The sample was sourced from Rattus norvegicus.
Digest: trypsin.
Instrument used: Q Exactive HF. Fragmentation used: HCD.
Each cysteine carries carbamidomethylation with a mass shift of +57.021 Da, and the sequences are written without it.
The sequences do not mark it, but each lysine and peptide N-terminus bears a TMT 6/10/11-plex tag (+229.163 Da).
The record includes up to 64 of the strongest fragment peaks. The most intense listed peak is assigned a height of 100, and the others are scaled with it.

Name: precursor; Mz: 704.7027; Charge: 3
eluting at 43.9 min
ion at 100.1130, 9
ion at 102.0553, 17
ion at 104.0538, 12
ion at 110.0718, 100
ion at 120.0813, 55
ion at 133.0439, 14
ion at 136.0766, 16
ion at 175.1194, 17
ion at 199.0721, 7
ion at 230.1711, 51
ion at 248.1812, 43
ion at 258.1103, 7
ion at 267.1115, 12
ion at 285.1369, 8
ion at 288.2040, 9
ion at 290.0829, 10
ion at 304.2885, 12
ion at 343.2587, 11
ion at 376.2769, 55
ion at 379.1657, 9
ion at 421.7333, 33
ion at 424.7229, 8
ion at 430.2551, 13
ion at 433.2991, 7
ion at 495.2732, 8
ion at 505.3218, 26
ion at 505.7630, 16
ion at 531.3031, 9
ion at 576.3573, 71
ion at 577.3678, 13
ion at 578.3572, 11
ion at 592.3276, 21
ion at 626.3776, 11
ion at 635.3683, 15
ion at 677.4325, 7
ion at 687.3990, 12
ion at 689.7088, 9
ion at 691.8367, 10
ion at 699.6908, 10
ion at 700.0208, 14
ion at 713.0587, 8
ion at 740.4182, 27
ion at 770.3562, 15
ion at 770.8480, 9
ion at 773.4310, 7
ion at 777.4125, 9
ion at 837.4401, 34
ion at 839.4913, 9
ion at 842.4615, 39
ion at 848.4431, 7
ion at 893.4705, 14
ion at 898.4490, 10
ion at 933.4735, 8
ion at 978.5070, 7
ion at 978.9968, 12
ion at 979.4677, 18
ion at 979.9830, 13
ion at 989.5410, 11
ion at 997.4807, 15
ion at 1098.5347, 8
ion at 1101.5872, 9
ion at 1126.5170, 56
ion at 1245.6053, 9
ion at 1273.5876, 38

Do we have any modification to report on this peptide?
No, nothing to report.

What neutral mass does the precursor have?
2111.086 Da = 3 × (m/z − 1.00728).

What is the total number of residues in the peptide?
The peptide has 17 residues.

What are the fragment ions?
175.1194 → y1
288.2040 → y2
898.4490 → y8
430.2551 → b2
626.3776 → b4
740.4182 → b5
839.4913 → b6
1101.5872 → b8
848.4431 → b14 2+
102.0553 → immonium E
110.0718 → immonium H
120.0813 → immonium F
230.1711 → intact tag

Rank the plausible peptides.
AEPVNVFDIDAHTGEIR (99%)
Probable second peptide in the scan: LYEAMCEFHEAEK, charge 3, m/z 705.68; its peaks: y1 376.2769, y2 505.3218, y3 576.3573, b3 635.3683, y5 842.4615, y6 989.5410, b6 997.4807, b7 1126.5170, b8 1273.5876